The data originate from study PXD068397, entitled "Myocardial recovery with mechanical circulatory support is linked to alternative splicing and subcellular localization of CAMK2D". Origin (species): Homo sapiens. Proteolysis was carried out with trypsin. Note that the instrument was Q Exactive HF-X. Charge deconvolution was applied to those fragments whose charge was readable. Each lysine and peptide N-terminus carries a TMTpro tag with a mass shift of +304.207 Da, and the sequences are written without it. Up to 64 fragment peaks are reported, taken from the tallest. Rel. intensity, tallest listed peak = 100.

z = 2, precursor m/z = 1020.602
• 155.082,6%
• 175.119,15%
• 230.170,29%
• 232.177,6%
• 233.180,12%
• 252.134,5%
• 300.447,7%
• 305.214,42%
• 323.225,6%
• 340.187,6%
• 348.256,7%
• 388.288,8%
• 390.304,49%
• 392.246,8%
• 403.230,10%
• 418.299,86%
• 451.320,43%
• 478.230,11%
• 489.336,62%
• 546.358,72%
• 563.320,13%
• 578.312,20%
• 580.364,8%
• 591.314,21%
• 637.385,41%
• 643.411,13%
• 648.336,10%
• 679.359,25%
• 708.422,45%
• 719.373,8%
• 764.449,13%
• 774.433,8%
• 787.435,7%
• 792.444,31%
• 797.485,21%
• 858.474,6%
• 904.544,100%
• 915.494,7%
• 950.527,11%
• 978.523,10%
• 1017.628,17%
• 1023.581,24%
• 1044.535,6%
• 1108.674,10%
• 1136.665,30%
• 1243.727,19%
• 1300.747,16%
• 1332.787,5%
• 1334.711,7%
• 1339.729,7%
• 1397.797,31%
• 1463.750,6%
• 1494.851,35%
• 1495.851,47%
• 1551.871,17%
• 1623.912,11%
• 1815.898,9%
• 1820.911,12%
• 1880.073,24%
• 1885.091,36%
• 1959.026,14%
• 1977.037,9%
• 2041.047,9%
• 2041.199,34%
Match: LAGPPGPELPVAGEK
Certainty: 99%
Calculated mass: 2039.1912 Da | Explained intensity: 66% | Bond coverage: 12 of 14 | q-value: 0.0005 | Protein: FYVE and coiled-coil domain-containing protein 1 (FYCO1, Q9BQS8) | Species: Homo sapiens
Ions assigned:
451.320	y1 +K
580.364	y2 +E
637.385	y3 +G
708.422	y4 +A
904.544	y6 +PV
1017.628	y7 +L
1243.727	y9 +PE
1300.747	y10 +G
1397.797	y11 +P
1494.851	y12 +P
1551.871	y13 +G
418.299	b1 +L
489.336	b2 +A
546.358	b3 +G
643.411	b4 +P
797.485	b6 +PG
1023.581	b8 +PE
1136.665	b9 +L
1332.787	b11 +PV
390.304	a1
1108.674	a9
155.082	int. GP
252.134	int. GPP
340.187	int. PEL
478.230	int. PPGPE
591.314	int. PPGPEL
305.214	cleaved tag
1495.851	y12 isotope